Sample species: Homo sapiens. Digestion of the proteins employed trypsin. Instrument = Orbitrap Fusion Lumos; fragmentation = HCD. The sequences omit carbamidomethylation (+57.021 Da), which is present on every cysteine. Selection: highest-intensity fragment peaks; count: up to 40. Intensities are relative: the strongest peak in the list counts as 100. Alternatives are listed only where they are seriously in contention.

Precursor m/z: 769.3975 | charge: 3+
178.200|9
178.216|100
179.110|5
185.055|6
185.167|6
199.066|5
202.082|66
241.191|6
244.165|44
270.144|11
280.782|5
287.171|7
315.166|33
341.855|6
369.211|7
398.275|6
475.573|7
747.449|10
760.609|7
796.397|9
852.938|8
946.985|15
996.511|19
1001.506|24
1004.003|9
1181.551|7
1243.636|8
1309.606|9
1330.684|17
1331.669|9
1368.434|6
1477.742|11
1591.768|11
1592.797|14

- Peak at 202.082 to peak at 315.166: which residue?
  The residue mass of leucine or isoleucine (L/I) is 113.084, which matches the gap of 113.084.

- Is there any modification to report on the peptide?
  Yes, it bears a diglycine remnant of ubiquitin on K11.

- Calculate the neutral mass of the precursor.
  2305.171 Da, calculated as (m/z − 1.00728) × 3.

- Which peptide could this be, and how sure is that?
  SNIVTSINFSK(+114.04)NQLCEIPK (99%)

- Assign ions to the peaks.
  y2: 244.165
y8: 1001.506
y9: 1243.636
y10: 1330.684
y11: 1477.742
y12++: 796.397
y13++: 852.938
y15++: 946.985
y16++: 996.511
b2: 202.082
b3: 315.166
b2-NH3: 185.055
a3: 287.171

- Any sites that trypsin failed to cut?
  Missed cleavages: none.

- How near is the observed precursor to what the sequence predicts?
  Error -1.3 ppm vs. calculated m/z 769.3985.